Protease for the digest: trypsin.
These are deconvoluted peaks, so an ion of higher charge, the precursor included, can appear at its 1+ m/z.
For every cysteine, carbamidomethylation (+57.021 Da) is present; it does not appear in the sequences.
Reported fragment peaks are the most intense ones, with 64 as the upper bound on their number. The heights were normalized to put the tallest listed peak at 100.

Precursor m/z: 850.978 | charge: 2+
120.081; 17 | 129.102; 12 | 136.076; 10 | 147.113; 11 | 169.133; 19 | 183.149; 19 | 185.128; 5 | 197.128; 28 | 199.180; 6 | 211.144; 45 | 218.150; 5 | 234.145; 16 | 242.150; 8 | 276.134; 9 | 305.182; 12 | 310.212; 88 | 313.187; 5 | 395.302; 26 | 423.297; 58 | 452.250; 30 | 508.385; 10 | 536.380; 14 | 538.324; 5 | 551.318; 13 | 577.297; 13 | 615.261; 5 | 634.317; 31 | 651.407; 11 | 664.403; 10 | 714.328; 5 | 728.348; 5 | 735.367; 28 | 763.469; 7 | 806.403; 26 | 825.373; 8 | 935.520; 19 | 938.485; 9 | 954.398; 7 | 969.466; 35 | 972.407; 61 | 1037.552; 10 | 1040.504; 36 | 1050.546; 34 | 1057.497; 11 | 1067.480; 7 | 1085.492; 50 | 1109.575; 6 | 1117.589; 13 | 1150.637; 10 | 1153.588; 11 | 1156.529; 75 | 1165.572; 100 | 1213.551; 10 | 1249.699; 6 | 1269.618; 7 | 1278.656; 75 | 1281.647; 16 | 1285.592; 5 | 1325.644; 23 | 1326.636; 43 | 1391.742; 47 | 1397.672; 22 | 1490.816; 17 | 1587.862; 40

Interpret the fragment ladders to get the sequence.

The precursor at m/z 850.978 with charge 2+ has a neutral mass of 1699.941 Da.

Reading the y ions from the C-terminus, with water plus a proton (19.018) as the start:
y1 147.113: +128.095 = K
y2 234.145: +87.032 = S
y3 305.182: +71.037 = A
y4 452.250: +147.068 = F
y5 551.318: +99.068 = V
y6 664.403: +113.085 = L/I
y7 763.469: +99.066 = V
y9 935.520: +172.051 = maybe D + G; order not shown
y10 1050.546: +115.026 = maybe D
y11 1165.572: +115.026 = D
y12 1278.656: +113.084 = L/I
y13 1391.742: +113.086 = L/I
y14 1490.816: +99.074 = V
y15 1587.862: +97.046 = P
From the last y ion up to MH+: 113.09 = L/I

Starting from a proton (1.007), the b series reads from the N-terminus:
b2 211.144: +210.137 = maybe L/I + P; order not shown
b3 310.212: +99.068 = V
b4 423.297: +113.085 = L/I
b5 536.380: +113.083 = L/I
b6 651.407: +115.027 = D
b? 938.485: +287.078 = an unassigned stretch
b? 1037.552: +99.067 = V
b? 1150.637: +113.085 = L/I
b? 1249.699: +99.062 = V

From these steps alone: LPVLLD[115.026 Da][172.051 Da]VLVFASK. L is written for L/I.

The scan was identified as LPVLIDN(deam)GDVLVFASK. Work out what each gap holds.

115.026 Da is N(deam), whose residues add up to 115.027.
172.051 Da is GD, whose residues add up to 172.048.
Whole peptide: calculated 1699.940 Da, measured 1699.941.

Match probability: 99%
Peak identities: 147.113 is y1+, 234.145 is y2+, 305.182 is y3+, 452.250 is y4+, 551.318 is y5+, 664.403 is y6+, 763.469 is y7+, 935.520 is y9+, 1050.546 is y10+, 1165.572 is y11+, 1278.656 is y12+, 1391.742 is y13+, 1490.816 is y14+, 1587.862 is y15+, 211.144 is b2+, 310.212 is b3+, 423.297 is b4+, 536.380 is b5+, 651.407 is b6+, 938.485 is b9+, 1037.552 is b10+, 1150.637 is b11+, 1249.699 is b12+, 129.102 is y1-H2O+, 183.149 is a2+, 395.302 is a4+, 508.385 is a5+, 169.133 is int PV-CO, 197.128 is int PV, 538.324 is int PVLID, 120.081 is immonium F